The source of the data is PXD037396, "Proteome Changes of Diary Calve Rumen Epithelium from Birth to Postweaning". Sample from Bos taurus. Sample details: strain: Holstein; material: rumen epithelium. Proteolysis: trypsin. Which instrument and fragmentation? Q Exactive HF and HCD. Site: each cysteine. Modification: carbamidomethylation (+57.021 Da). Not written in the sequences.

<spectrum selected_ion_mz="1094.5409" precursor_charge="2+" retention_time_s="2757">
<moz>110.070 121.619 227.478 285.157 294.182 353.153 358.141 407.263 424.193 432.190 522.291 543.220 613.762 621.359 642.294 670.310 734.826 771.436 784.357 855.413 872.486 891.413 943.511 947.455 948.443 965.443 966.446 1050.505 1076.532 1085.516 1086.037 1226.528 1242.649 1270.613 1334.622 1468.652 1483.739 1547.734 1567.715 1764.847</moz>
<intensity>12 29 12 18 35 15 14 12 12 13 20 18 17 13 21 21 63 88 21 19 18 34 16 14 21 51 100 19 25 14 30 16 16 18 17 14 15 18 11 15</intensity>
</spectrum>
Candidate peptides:
* NTHATTHNAYDLEVVDIFK - 99%
Chemical formula: C97H146N26O32
Theoretical neutral mass: 2187.0596 Da
Mass error: +3.5 ppm
Explained intensity: 41%
Taxon: Bos taurus
Assignments:
m/z 734.826: b13^2+
m/z 294.182: y2
m/z 891.413: b16^2+
m/z 1086.037: precursor-NH3^2+
m/z 948.443: b9
m/z 784.357: b14^2+
m/z 670.310: b12^2+
m/z 522.291: y4
m/z 613.762: b11^2+
m/z 1226.528: b11
m/z 1764.847: y15
m/z 353.153: b3
m/z 1085.516: precursor-H2O^2+
m/z 1468.652: b13
m/z 621.359: y5
m/z 110.070: imm H
m/z 424.193: b4
m/z 407.263: y3
m/z 1567.715: b14